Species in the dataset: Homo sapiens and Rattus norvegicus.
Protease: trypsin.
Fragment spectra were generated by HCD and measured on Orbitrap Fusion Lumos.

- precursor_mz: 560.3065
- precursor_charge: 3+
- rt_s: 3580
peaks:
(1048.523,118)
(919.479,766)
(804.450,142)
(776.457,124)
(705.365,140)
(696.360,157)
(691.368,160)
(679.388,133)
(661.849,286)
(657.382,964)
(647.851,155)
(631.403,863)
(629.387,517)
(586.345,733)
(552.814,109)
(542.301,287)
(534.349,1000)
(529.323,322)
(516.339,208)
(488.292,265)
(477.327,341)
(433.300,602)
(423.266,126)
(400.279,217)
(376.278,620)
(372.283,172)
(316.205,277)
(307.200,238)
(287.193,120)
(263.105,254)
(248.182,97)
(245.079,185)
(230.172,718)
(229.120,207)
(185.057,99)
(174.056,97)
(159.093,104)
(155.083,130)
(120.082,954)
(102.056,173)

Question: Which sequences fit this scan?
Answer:
1) [TMT6plex]-GIEGAFDEPGTK[TMT6plex] (prob. 0.99)

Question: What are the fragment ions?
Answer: 102.056 Imm-E; 120.082 Imm-F; 155.083 int(PG); 230.172 whole tag; 245.079 int(DE); 263.105 int(FD); 287.193 b1; 307.200 y4-H2O^2+; 316.205 y4^2+; 372.283 a2; 376.278 y1; 400.279 b2; 477.327 y2; 516.339 y3-H2O; 529.323 b3; 534.349 y3; 586.345 b4; 629.387 a5; 631.403 y4; 657.382 b5; 776.457 a6; 804.450 b6; 919.479 b7; 1048.523 b8

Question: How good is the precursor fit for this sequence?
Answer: m/z (calc) = 560.3066; error = -0.2 ppm.

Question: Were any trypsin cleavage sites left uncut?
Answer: There are none.

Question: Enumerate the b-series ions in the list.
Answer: b1, b2, b3, b4, b5, b6, b7 and b8.